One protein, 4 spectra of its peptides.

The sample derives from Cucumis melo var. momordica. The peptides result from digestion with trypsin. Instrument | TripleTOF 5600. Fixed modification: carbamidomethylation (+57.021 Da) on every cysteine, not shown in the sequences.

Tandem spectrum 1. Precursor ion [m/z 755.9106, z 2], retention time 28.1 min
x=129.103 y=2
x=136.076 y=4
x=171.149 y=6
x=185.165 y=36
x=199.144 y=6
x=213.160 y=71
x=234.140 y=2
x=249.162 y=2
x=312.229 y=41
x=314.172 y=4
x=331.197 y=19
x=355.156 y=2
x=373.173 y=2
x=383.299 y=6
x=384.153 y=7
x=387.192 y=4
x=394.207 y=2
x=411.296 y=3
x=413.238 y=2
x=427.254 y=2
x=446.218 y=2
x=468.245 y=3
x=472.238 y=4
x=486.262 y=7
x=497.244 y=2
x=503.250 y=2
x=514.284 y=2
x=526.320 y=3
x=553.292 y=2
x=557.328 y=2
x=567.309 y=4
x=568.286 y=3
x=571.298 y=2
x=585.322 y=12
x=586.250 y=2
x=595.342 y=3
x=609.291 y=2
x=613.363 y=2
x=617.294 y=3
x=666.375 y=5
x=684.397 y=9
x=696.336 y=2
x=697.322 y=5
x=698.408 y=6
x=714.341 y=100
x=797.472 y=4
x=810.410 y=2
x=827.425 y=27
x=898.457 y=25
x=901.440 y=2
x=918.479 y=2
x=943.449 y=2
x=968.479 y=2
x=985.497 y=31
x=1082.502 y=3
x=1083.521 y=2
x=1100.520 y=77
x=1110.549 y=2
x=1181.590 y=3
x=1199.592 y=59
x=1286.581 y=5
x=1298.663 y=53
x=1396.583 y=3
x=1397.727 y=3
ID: IVVVDSALPNGDPSK
P(correct): 99%
Labelled peaks:
* 129.103 = y1-H2O
* 171.149 = VV-CO internal
* 185.165 = a2
* 199.144 = VV internal
* 213.160 = b2
* 312.229 = b3
* 314.172 = y3-NH3
* 331.197 = y3
* 373.173 = VDSA internal
* 383.299 = a4
* 384.153 = PNGD internal
* 411.296 = b4
* 413.238 = VVVD internal
* 446.218 = y4
* 503.250 = y5
* 526.320 = b5
* 595.342 = b6-H2O
* 613.363 = b6
* 617.294 = y6
* 666.375 = b7-H2O
* 684.397 = b7
* 696.336 = y7-H2O
* 697.322 = y7-NH3
* 714.341 = y7
* 797.472 = b8
* 810.410 = y8-NH3
* 827.425 = y8
* 898.457 = y9
* 968.479 = y10-NH3
* 985.497 = y10
* 1082.502 = y11-H2O
* 1100.520 = y11
* 1181.590 = y12-H2O
* 1199.592 = y12
* 1298.663 = y13
* 1397.727 = y14

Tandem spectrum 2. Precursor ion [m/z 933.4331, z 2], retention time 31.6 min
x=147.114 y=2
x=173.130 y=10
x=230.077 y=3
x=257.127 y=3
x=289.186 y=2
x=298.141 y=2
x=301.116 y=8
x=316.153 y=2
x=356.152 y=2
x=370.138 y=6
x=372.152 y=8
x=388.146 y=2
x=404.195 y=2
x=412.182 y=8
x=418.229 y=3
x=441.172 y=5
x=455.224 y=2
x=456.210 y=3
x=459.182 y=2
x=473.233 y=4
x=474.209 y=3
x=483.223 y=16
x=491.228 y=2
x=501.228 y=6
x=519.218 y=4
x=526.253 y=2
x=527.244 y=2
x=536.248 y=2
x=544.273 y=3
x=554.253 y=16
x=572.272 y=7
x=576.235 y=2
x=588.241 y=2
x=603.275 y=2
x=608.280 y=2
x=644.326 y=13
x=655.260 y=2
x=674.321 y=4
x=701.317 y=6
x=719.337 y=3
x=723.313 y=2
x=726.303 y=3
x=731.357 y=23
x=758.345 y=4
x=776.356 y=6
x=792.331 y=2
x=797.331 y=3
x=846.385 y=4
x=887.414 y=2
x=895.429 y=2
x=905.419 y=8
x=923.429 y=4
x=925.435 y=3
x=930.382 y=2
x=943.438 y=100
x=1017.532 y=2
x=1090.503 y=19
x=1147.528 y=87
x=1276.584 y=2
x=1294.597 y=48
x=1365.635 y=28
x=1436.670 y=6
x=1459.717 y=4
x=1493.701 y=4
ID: SIDGGAAFGFPDSPEEAAK
P(correct): 99%
Labelled peaks:
* 147.114 = y1
* 173.130 = a2
* 230.077 = DGG internal
* 257.127 = GGAA internal
* 289.186 = y3
* 298.141 = b3-H2O
* 301.116 = DGGA internal
* 316.153 = b3
* 412.182 = b5-H2O
* 418.229 = y4
* 473.233 = a6
* 483.223 = b6-H2O
* 501.228 = b6
* 544.273 = a7
* 554.253 = b7-H2O
* 572.272 = b7
* 644.326 = y6
* 655.260 = PDSPEE internal
* 674.321 = y13-H2O^2+
* 701.317 = b8-H2O
* 719.337 = b8
* 731.357 = y7
* 758.345 = b9-H2O
* 776.356 = b9
* 846.385 = y8
* 895.429 = a10
* 905.419 = b10-H2O
* 923.429 = b10
* 925.435 = y9-H2O
* 943.438 = y9
* 1090.503 = y10
* 1147.528 = y11
* 1276.584 = y12-H2O
* 1294.597 = y12
* 1365.635 = y13
* 1436.670 = y14
* 1493.701 = y15

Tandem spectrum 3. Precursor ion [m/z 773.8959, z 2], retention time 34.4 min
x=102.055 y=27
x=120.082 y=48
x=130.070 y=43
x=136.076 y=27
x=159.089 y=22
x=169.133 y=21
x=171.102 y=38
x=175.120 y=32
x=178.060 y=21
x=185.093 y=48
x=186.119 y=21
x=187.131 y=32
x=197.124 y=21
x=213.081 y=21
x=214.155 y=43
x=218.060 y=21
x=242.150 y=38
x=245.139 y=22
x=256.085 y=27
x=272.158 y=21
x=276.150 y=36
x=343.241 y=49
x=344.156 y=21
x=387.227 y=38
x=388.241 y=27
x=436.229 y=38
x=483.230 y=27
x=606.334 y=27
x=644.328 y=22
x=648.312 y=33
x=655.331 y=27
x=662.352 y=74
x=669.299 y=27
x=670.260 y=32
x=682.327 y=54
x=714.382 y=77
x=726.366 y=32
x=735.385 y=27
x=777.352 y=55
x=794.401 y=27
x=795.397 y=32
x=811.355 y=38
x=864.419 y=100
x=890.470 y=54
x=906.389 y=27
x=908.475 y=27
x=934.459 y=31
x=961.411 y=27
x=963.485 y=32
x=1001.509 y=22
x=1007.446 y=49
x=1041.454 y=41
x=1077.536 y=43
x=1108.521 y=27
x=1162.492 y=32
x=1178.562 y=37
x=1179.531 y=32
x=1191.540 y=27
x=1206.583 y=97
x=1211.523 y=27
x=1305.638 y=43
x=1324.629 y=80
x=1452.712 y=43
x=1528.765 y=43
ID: QLVENVEEAVGFGR
P(correct): 99%
Labelled peaks:
* 102.055 = immonium E
* 120.082 = immonium F
* 175.120 = y1
* 214.155 = a2
* 242.150 = b2
* 436.229 = y4
* 606.334 = y6
* 644.328 = y12-H2O^2+
* 735.385 = y7
* 794.401 = b7-H2O
* 795.397 = b7-NH3
* 864.419 = y8
* 963.485 = y9
* 1077.536 = y10
* 1206.583 = y11
* 1305.638 = y12

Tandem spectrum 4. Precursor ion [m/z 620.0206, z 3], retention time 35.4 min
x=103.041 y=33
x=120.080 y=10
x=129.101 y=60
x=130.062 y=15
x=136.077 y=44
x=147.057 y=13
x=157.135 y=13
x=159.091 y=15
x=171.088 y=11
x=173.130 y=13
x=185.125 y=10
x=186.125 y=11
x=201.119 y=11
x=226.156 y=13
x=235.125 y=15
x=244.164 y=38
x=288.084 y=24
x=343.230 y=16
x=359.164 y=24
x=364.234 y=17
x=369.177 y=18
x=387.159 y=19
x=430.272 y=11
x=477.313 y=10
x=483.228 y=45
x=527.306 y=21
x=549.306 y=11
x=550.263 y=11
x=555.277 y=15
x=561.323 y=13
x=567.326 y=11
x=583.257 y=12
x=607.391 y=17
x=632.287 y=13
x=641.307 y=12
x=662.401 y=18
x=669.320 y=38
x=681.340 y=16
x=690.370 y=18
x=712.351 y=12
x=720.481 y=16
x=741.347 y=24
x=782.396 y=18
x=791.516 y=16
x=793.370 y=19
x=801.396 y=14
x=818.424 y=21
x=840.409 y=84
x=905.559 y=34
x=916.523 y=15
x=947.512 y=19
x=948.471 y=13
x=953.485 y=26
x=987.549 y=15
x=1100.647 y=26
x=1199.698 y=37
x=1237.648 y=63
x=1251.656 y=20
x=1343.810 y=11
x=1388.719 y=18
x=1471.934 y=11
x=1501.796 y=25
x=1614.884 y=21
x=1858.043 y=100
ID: GDDVKPEVINALHLIPK
P(correct): 99%
Labelled peaks:
* 129.101 = y1-H2O
* 226.156 = y2-H2O
* 244.164 = y2
* 288.084 = b3
* 364.234 = LHL internal
* 607.391 = y5
* 720.481 = y6
* 741.347 = b7
* 791.516 = y7
* 840.409 = b8
* 905.559 = y8
* 953.485 = b9
* 1251.656 = b12
* 1343.810 = y12
* 1388.719 = b13
* 1501.796 = b14
* 1614.884 = b15
* 1858.043 = p

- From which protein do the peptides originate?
  Phospholipase D (E5676_scaffold655G001730, A0A5D3E0E7).

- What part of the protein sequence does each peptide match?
  QLVENVEEAVGFGR (30-43), IVVVDSALPNGDPSK (333-347), SIDGGAAFGFPDSPEEAAK (466-484), GDDVKPEVINALHLIPK (530-546).

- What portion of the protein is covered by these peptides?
  The protein has 807 residues and they cover 65 of them (8%).